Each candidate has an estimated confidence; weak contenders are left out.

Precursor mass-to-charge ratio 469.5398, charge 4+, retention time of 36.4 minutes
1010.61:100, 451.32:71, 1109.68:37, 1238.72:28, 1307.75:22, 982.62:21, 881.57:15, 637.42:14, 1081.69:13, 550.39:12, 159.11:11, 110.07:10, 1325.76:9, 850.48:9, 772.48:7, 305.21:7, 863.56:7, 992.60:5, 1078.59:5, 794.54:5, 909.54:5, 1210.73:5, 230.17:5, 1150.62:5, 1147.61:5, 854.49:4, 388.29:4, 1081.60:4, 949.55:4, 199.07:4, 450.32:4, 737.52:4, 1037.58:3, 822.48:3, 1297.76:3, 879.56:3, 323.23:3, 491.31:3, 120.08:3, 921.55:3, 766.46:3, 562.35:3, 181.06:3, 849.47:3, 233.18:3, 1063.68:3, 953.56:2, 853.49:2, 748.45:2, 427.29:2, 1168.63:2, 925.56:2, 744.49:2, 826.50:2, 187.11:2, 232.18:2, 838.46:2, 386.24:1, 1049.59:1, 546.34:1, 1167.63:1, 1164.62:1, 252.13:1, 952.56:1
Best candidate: (tmtpro)-K(tmtpro)GSEVESVK(tmtpro)
Conf.: very strong, 99%
Modifications: a TMTpro tag on the N-terminus, a TMTpro tag on K1 and a TMTpro tag on K9; Calculated monoisotopic mass: 1874.1295 Da; Error: +0.3 ppm; Explained intensity: 75%; Backbone bonds with an ion: 8 of 8; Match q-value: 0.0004; Source protein: cAMP-dependent protein kinase catalytic subunit beta (Prkacb, P68182); Taxon: Rattus norvegicus
Peak assignments:
451.32  y1
550.39  y2
637.42  y3
766.46  y4
1081.60  y7
737.52  b1
794.54  b2
881.57  b3
1010.61  b4
1109.68  b5
1238.72  b6
1325.76  b7
748.45  y4-H2O
863.56  b3-H2O
992.60  b4-H2O
546.34  b5-H2O++
1307.75  b7-H2O
982.62  a4
1081.69  a5
1210.73  a6
1297.76  a7
159.11  internal SV-CO
187.11  internal SV
305.21  whole tag

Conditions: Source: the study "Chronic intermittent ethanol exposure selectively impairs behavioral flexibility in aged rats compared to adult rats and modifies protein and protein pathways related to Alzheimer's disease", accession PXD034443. The origin of the sample is Rattus norvegicus. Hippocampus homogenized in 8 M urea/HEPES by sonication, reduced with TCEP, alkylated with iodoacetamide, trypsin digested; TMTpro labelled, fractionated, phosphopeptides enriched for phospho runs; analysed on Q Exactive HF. Recorded for this sample: material: hippocampus; time: aged (70 weeks old at start); tmt mix: ethanol gavage and water gavage rats; fraction: 6. The protease used was trypsin. The instrument was Q Exactive HF.